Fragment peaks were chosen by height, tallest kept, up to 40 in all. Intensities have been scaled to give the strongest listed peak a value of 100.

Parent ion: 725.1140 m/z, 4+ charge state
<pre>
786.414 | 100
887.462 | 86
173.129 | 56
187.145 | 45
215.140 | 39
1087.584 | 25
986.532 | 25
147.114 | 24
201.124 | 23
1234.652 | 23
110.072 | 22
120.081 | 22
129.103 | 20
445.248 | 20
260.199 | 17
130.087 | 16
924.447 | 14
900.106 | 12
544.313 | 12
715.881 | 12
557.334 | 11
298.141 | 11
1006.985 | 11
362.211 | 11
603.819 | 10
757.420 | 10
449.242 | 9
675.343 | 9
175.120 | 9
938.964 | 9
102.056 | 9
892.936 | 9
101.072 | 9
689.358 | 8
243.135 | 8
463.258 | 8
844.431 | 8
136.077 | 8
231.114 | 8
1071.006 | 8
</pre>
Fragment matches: 147.114 y1; 260.199 y2; 557.334 y5; 757.420 y7; 201.124 b2; 1006.985 b18++; 1071.006 b19++; 129.103 y1-H2O; 130.087 y1-NH3; 173.129 a2; 298.141 int(AEP); 101.072 Q immonium; 102.056 E immonium; 110.072 H immonium; 136.077 Y immonium
Best candidate: SLSAVSQLYQPENHLGLHQAEPAEIK with a potassium ion in place of a proton (+37.956 Da); the site is not settled (40%)

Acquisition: Source organism: Saccharomyces cerevisiae. Sample details: material: mitochondria; genotype: fmp40 deletion; method: Orbitrap Exploris 480, DDA positive mode. Enzymatic digestion was performed using trypsin. Method used for fragmentation: HCD.